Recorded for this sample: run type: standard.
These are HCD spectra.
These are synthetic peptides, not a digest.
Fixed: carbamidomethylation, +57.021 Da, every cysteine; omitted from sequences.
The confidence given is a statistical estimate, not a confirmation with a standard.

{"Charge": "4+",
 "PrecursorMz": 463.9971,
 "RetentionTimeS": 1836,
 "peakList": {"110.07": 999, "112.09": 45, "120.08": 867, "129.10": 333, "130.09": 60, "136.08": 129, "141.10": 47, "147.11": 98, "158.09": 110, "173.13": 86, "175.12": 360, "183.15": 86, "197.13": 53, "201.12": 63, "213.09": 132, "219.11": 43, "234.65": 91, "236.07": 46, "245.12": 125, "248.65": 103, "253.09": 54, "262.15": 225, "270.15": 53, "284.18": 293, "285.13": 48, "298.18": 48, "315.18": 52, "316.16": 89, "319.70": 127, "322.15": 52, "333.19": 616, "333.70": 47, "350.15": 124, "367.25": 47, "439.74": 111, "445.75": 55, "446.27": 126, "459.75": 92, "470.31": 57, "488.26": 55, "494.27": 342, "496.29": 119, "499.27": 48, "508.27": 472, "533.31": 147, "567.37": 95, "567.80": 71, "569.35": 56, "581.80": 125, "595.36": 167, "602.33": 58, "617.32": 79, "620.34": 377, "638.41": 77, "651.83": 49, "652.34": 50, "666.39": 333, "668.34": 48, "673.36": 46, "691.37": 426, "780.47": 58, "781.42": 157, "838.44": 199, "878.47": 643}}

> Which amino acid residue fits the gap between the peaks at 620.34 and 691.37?
Spacing 71.03 -> alanine (A), residue mass 71.04.

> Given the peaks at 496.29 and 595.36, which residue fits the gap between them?
The match is valine (V): gap 99.07, residue mass 99.07.

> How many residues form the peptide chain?
Length: 17 residues.

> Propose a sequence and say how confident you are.
1. PLREVAPDHFASSLASR (confident)

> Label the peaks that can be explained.
imm. H at 110.07 | imm. R-17 at 112.09 | imm. F at 120.08 | y1-17 at 158.09 | SL-28 internal at 173.13 | y1 at 175.12 | a2 at 183.15 | SL internal at 201.12 | PD internal at 213.09 | FA internal at 219.11 | y2-17 at 245.12 | b4^2 at 248.65 | DH internal at 253.09 | y2 at 262.15 | HF internal at 285.13 | b5^2 at 298.18 | y3-18 at 315.18 | y3-17 at 316.16 | y3 at 333.19 | b6^2 at 333.70 | PDH internal at 350.15 | b3 at 367.25 | b8^2 at 439.74 | y4 at 446.27 | p-17^4 at 459.75 | y9^2 at 488.26 | b4 at 496.29 | b9-18^2 at 499.27 | b9^2 at 508.27 | y5 at 533.31 | a5 at 567.37 | b10^2 at 581.80 | b5 at 595.36 | y6-18 at 602.33 | b11^2 at 617.32 | y6 at 620.34 | b12-18^2 at 651.83 | b12-18^2 iso1 at 652.34 | b6 at 666.39 | y7-18 at 673.36 | y7 at 691.37 | y8 at 838.44 | b8 at 878.47

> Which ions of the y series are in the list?
y1, y2, y3, y4, y5, y6, y7, y8 and y9.